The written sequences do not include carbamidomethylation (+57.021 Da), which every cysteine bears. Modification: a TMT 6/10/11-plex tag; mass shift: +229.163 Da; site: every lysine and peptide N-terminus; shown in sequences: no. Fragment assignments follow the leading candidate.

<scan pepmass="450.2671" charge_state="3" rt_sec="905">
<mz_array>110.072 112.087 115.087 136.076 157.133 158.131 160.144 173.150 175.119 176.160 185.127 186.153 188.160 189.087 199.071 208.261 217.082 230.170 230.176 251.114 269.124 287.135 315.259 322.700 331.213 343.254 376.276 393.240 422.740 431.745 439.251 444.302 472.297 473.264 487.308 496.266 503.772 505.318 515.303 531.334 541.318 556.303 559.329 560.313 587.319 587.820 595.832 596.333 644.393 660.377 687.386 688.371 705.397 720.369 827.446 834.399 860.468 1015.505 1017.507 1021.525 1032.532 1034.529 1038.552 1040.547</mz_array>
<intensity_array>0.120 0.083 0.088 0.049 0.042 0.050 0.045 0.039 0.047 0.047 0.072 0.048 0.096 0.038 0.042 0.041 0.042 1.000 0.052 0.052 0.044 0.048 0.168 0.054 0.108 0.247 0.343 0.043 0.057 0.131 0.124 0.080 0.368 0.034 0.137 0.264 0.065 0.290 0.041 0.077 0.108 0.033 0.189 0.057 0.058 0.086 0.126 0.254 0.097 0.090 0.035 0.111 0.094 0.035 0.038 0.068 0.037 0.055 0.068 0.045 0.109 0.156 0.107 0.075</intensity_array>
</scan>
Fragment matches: 112.087 immonium R-NH3 | 230.170 cleaved tag | 315.259 a(1) | 322.700 y(3)-NH3^2+ | 331.213 y(3)^2+ | 343.254 b(1) | 376.276 y(1) | 422.740 b(5)^2+ | 439.251 y(5)^2+ | 444.302 a(2) | 472.297 b(2) | 487.308 y(2)-H2O | 503.772 y(6)^2+ | 505.318 y(2) | 531.334 a(3) | 541.318 b(3)-H2O | 559.329 b(3) | 644.393 y(3)-NH3 | 660.377 a(4) | 688.371 b(4) | 827.446 b(5)-NH3 | 860.468 y(5)-NH3
Best candidate: IESEREK (toss-up, 60%); LESEREK (long shot, 35%)
These differ only by I and L, which have the same mass.

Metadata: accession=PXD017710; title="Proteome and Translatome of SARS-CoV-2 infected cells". Sample organism: Homo sapiens. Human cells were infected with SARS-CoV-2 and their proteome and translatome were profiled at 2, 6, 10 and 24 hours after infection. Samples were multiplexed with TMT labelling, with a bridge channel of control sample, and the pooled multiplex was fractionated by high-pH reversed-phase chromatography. Sample conditions: run type: fraction series; material: cells; fraction: 2. The peptides result from digestion with trypsin. Mass spectrometer: Q Exactive HF. Fragmentation method: HCD.